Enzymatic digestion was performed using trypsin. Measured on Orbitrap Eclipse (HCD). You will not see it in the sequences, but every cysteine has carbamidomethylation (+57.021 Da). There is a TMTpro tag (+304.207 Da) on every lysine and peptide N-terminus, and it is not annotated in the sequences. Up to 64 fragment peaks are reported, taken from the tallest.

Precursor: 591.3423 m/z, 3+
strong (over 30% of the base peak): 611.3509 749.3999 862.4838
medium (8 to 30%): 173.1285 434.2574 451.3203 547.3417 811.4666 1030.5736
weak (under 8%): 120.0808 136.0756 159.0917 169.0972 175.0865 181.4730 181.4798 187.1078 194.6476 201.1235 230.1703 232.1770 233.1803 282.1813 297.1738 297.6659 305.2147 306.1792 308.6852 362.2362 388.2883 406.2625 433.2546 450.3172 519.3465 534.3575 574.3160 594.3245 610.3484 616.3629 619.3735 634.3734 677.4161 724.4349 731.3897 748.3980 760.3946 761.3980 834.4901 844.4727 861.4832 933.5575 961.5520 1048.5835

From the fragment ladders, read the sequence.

A neutral mass of 1771.005 Da follows from the precursor at m/z 591.3423 with charge 3+.

y series, C-terminal residue first, counted from water plus a proton (19.018):
y1 451.3203: +432.3025 = K(+304.21)
y2 611.3509: +160.0306 = C(+57.02)
y3 724.4349: +113.0840 = L/I
y4 811.4666: +87.0317 = S
MH+ exceeds the last y ion by 960.55, corresponding to unidentified residues

b series, N-terminal end first, starting from the mass of a proton (1.007):
b1 434.2574: +433.2501 = E with the terminal +304.21
b2 547.3417: +113.0843 = L/I
b3 634.3734: +87.0317 = S
b4 749.3999: +115.0265 = D
b5 862.4838: +113.0839 = L/I
b6 961.5520: +99.0682 = V
b7 1048.5835: +87.0315 = S
Last b -> MH+ - H2O (whole peptide): 705.42 = unidentified residues

Record: peptide ELSDLVSICK, matched; mass 1771.005 Da, calculated. The steps do not tell L from I, so the letters chosen there are not shown by the ladders.

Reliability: confident
Ion assignments:
169.0972	int VS-H2O
173.1285	int LS-CO
187.1078	int VS
201.1235	int LS
297.6659	y(2)-NH3^2
305.2147	tag ion
306.1792	y(2)^2
406.2625	a(1)
434.2574	b(1)
451.3203	y(1)
519.3465	a(2)
547.3417	b(2)
594.3245	y(2)-NH3
611.3509	y(2)
616.3629	b(3)-H2O
634.3734	b(3)
724.4349	y(3)
731.3897	b(4)-H2O
749.3999	b(4)
811.4666	y(4)
834.4901	a(5)
844.4727	b(5)-H2O
862.4838	b(5)
933.5575	a(6)
961.5520	b(6)
1030.5736	b(7)-H2O
1048.5835	b(7)